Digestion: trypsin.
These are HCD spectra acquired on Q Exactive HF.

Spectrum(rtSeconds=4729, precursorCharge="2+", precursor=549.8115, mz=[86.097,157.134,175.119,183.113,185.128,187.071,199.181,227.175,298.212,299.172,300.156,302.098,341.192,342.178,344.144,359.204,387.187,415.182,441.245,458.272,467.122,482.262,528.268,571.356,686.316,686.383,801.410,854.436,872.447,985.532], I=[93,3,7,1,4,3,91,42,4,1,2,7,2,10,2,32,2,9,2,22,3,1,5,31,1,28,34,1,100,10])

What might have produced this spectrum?
LLADDIVPSR, 0.99

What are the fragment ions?
- y8, 872.447
- immonium L/I, 86.097
- a2, 199.181
- b2, 227.175
- y7, 801.410
- y3, 359.204
- y5, 571.356
- y6, 686.383
- y4, 458.272
- y9, 985.532
- y3-NH3, 342.178
- LADD internal, 415.182
- y1, 175.119
- ADD internal, 302.098
- b5, 528.268
- LA internal, 185.128
- b3, 298.212
- LA-CO internal, 157.134
- AD internal, 187.071
- DDI internal, 344.144
- LAD internal, 300.156
- y3-H2O, 341.192
- y4-NH3, 441.245
- y8-H2O, 854.436

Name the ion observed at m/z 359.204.
The peak at m/z 359.204 belongs to y3, i.e. the last 3 residues (PSR), charge 1+.

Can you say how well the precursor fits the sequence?
m/z (calc) = 549.8113; error = +0.3 ppm.